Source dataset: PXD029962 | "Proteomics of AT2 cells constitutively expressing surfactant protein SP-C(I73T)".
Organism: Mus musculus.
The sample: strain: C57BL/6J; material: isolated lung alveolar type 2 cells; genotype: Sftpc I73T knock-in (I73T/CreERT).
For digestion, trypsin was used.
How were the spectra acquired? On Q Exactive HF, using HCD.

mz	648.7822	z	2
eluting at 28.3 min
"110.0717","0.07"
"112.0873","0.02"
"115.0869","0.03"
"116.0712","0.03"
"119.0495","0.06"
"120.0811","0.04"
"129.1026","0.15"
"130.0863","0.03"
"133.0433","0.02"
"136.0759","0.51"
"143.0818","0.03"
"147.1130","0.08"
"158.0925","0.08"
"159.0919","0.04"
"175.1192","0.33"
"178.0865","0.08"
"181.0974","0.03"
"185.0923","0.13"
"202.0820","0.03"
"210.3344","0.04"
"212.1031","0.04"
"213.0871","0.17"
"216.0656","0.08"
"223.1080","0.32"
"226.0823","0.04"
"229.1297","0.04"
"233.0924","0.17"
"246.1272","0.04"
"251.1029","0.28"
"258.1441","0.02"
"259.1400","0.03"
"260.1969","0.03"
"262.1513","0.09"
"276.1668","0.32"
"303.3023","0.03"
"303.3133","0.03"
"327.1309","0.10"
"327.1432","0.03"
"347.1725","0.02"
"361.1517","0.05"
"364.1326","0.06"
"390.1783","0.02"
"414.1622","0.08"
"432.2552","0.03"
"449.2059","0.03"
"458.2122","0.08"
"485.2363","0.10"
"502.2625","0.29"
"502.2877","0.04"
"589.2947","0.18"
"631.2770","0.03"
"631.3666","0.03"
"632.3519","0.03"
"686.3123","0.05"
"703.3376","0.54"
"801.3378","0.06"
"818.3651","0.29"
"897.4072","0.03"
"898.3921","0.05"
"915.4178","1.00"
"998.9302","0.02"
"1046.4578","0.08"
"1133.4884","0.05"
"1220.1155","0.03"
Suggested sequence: YSMPDNSPETR (confidence 0.99)
Mods: none
Elemental formula: C53H81N15O21S
Calculated monoisotopic mass: 1295.5452 Da
Intensity explained: 78%
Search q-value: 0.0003
Protein match: Tensin-1 (Tns1, E9Q0S6)
Taxon: Mus musculus
Peak identities:
ion	m/z
imm. R-NH3	112.0873
imm. Y	136.0759
y1-NH3	158.0925
y1	175.1192
int(SP)	185.0923
int(NS)	202.0820
int(PD)	213.0871
a2	223.1080
b2-H2O	233.0924
b2	251.1029
y2-NH3	259.1400
y2	276.1668
int(PDN)	327.1309
b3-H2O	364.1326
int(PDNS)	414.1622
y8-H2O²⁺	449.2059
y8²⁺	458.2122
y4-NH3	485.2363
y4	502.2625
y5	589.2947
y6-NH3	686.3123
y6	703.3376
y7-NH3	801.3378
y7	818.3651
y8-H2O	897.4072
y8-NH3	898.3921
y8	915.4178
y9	1046.4578
y10	1133.4884